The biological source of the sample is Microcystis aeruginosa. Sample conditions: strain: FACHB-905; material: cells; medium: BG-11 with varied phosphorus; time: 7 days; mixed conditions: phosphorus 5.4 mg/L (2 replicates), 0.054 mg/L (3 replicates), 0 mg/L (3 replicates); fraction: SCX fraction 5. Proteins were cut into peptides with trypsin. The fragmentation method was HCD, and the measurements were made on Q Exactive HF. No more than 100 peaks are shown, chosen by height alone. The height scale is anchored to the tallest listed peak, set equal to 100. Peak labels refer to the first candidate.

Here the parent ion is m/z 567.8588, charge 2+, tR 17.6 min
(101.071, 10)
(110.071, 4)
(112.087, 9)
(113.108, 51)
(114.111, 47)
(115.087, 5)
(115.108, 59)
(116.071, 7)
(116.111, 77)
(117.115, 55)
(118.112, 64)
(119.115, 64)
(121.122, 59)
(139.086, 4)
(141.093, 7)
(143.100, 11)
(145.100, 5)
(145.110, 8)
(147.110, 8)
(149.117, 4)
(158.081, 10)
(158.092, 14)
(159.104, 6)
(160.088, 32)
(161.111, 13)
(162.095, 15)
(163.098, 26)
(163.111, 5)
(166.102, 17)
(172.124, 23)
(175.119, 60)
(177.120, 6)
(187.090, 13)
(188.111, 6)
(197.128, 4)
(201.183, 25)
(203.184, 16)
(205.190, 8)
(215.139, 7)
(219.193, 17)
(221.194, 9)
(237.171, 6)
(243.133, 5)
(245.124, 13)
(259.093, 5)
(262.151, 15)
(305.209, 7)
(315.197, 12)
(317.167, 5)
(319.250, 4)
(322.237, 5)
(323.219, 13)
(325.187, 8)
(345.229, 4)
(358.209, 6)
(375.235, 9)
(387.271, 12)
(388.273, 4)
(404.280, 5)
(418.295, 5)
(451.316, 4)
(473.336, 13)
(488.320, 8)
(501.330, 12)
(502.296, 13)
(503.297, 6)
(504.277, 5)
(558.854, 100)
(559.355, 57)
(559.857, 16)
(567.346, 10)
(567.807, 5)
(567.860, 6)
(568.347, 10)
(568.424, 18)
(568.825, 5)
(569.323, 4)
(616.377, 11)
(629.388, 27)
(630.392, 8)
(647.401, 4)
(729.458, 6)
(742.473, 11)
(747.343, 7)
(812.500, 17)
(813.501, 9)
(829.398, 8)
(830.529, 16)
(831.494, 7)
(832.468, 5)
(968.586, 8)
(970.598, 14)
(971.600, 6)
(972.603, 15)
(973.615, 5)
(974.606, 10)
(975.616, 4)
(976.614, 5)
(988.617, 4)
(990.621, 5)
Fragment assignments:
y_1	175.119
y_2	262.151
y_3	375.235
y_4	488.320
y_5	616.377
y_6	729.458
b_3	647.401
y_1-NH3	158.092
y_2-NH3	245.124
y_3-NH3	358.209
b_2-H2O	501.330
b_3-H2O	629.388
b_4-H2O	742.473
precursor-H2O++	558.854
precursor++	567.860
Imm-Q	101.071
Imm-R-NH3	112.087
reporter ion	113.108
reporter ion	114.111
reporter ion	115.108
reporter ion	116.111
reporter ion	117.115
reporter ion	118.112
reporter ion	119.115
reporter ion	121.122
precursor-H2O++ iso1	559.355
precursor-H2O++ iso2	559.857
b_3-H2O iso1	630.392
Sequence: [+304.2054]-TIQILSR
Assignment confidence: high, 98%
Precursor mass error: -3.9 ppm | Matched intensity: 57% | Bonds covered: 6 of 6 | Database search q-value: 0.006 | Protein match: Chaperone protein ClpB (clpB1, B0JKF2) | Organism: Microcystis aeruginosa | Observed mass: 1133.703 Da | Residues whose order the peaks leave open: none